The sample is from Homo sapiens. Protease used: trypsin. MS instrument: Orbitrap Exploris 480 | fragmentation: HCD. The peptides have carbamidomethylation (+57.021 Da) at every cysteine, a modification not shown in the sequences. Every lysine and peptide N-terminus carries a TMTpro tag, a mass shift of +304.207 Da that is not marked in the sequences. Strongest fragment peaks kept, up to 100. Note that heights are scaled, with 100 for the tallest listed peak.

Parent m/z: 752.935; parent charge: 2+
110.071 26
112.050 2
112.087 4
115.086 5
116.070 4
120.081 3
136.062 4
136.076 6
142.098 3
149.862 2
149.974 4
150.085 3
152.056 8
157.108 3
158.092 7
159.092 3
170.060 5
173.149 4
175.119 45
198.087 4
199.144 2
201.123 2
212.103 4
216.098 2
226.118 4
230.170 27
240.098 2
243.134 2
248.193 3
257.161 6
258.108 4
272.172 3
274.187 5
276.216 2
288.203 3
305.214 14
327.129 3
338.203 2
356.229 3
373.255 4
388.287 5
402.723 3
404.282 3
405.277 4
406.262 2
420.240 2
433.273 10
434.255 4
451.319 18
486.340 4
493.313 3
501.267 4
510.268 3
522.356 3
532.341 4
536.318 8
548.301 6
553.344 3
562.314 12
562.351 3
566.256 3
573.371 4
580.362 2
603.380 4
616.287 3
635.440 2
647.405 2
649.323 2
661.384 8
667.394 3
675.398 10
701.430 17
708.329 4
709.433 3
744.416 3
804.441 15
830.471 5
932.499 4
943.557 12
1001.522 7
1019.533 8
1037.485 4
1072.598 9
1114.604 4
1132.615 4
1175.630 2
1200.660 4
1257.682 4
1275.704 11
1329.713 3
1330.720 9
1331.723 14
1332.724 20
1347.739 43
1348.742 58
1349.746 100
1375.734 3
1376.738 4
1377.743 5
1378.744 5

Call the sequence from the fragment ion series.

A precursor at m/z 752.935 with charge 2+ means a neutral mass of 1503.855 Da.

Beginning at water plus a proton (19.018), read the y ions from the C-terminus:
y1 175.119: +156.101 = R
y2 274.187: +99.068 = V
y3 373.255: +99.068 = V
y4 486.340: +113.085 = L/I
y5 573.371: +87.031 = S
y6 701.430: +128.059 = Q
y7 830.471: +129.041 = E
y8 943.557: +113.086 = L/I
y9 1072.598: +129.041 = E
From the final y ion to the full peptide (MH+): 432.26 = Q with the terminal +304.21

b series, read from the N-terminus, starting from a proton (1.007):
b1 433.273: +432.266 = Q with the terminal +304.21
b2 562.314: +129.041 = E
b3 675.398: +113.084 = L/I
b4 804.441: +129.043 = E
b5 932.499: +128.058 = Q
b6 1019.533: +87.034 = S
b7 1132.615: +113.082 = L/I
From the last b ion to the whole peptide (MH+ - H2O): 354.24 = an unresolved gap

The sequence assigned to this spectrum is QELEQSLVVR, and its computed mass is 1503.858 Da. The mass differences alone cannot distinguish L from I.

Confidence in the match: very high, 99%
Ions assigned: y1 = 175.119, y2 = 274.187, y3 = 373.255, y4 = 486.340, y5 = 573.371, y6 = 701.430, y7 = 830.471, y8 = 943.557, y9 = 1072.598, b1 = 433.273, b2 = 562.314, b3 = 675.398, b4 = 804.441, b5 = 932.499, b6 = 1019.533, b7 = 1132.615, y1-H2O = 157.108, y1-NH3 = 158.092, y2-NH3 = 257.161, y3-NH3 = 356.229, b6-H2O = 1001.522, b7-H2O = 1114.604, a1 = 405.277, a3 = 647.405, parent-NH3^2 = 744.416, imm. R-NH3 = 112.087, whole tag = 305.214